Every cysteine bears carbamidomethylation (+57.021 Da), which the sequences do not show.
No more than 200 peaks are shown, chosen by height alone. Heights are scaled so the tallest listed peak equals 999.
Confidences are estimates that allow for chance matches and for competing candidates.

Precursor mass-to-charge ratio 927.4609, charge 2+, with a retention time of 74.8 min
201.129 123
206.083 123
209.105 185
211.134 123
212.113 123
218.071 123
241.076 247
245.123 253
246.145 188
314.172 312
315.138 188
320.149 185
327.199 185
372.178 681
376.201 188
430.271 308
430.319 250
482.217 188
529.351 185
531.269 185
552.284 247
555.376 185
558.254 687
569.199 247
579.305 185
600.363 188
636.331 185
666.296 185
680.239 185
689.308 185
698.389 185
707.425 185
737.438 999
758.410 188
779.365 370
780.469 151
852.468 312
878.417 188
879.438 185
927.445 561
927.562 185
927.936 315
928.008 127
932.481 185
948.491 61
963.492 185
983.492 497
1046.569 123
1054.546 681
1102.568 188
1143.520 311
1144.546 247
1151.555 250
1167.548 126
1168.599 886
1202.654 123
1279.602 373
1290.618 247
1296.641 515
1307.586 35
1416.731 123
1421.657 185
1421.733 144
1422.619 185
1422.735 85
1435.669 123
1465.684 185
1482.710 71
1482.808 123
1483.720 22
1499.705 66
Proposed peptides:
  (+42.01)-TDLWQNAMDHAVALAR (probable)
Theoretical neutral mass: 1852.8890 Da; Precursor mass error: +9.8 ppm; Cleavages seen: 9 of 15; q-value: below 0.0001; Measured neutral mass: 1852.907 Da; Order not fixed by the main ion series: T1-L3, H10-A11, A13-R16
Peak labels:
y4	430.271
y5	529.351
y7	737.438
y8	852.468
y9	983.492
y10	1054.546
y11	1168.599
y12	1296.641
y13	1482.710
b3	372.178
b4	558.254
y11-NH3	1151.555
y12-NH3	1279.602
y13-NH3	1465.684
b2-H2O	241.076
precursor++	927.445
y13 isotope	1483.720

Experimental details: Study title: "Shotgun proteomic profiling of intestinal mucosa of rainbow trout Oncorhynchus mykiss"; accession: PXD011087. This one is from Oncorhynchus mykiss. The peptides result from digestion with trypsin. The mass spectrometer used for acquisition was TripleTOF 5600.